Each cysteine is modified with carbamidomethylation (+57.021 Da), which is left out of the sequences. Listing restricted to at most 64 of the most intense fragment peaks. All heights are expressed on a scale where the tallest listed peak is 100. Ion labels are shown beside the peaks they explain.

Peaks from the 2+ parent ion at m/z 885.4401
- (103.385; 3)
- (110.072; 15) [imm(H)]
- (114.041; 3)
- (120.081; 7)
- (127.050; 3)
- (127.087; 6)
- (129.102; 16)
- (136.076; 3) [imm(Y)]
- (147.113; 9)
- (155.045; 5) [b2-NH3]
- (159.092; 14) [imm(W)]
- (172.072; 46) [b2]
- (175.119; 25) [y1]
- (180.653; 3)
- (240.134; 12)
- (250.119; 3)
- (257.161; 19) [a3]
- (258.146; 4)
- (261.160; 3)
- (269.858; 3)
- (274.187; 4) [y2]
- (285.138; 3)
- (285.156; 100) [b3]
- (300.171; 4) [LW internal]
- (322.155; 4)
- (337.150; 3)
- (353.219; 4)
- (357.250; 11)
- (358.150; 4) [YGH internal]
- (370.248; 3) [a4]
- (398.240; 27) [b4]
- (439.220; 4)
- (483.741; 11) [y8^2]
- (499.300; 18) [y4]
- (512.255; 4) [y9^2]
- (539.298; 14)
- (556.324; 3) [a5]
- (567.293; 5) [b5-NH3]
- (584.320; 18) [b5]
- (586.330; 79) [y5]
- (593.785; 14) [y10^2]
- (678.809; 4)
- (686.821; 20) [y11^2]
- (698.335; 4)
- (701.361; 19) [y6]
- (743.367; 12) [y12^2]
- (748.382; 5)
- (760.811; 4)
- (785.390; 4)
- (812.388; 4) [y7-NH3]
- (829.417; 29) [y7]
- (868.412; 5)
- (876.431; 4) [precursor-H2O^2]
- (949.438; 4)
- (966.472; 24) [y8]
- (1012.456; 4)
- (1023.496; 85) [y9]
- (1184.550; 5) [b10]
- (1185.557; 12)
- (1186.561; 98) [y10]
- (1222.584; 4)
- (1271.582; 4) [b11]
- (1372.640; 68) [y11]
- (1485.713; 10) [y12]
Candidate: GNLLWYGHQDSPQVR, probability 99%
Mods: none
Molecular formula: C79H116N24O23
Mass error: +0.6 ppm
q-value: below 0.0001
Precursor neutral mass: 1768.866 Da
Order taken from the database: G1-N2, P12-Q13

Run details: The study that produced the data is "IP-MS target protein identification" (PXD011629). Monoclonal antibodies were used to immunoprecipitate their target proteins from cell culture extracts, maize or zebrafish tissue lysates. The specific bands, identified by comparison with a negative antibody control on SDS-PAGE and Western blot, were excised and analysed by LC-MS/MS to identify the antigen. Sample conditions: material: SDS-PAGE gel band of immunoprecipitate; treatment: immunoprecipitation with monoclonal antibody; extract: antibody pull-down, in-gel digest. The protein sample was treated with trypsin for digestion. The data were collected using HCD fragmentation.